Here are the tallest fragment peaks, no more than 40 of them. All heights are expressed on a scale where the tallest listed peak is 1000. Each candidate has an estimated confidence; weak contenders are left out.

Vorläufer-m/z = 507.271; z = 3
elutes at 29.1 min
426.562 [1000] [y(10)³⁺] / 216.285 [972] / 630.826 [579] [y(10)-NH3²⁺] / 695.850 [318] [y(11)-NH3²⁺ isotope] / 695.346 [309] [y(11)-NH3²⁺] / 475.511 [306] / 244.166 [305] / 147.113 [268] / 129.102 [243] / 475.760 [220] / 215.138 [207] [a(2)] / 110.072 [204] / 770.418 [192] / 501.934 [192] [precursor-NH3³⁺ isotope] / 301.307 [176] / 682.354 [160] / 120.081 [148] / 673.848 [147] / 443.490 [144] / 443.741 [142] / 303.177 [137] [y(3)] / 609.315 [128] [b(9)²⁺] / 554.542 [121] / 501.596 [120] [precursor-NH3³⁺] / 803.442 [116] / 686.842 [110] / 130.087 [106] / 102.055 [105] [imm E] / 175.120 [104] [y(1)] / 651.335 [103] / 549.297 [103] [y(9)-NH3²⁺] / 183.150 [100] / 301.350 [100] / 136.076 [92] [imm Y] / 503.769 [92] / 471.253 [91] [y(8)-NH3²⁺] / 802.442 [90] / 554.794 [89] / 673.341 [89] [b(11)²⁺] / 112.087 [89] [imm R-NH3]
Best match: LEYRQRLEEAGR
Assignment confidence: 60%
Other possibilities: -
Precursor neutral mass: 1518.791 Da

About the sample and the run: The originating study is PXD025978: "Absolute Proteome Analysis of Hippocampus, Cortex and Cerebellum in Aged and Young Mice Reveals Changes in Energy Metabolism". Organism: Mus musculus. The sample: strain: C57BL/10J; extract: SDS lysate, MED FASP LysC and trypsin digest. Enzymatic digestion was performed using trypsin. Acquisition details: instrument Q Exactive HF, fragmentation HCD.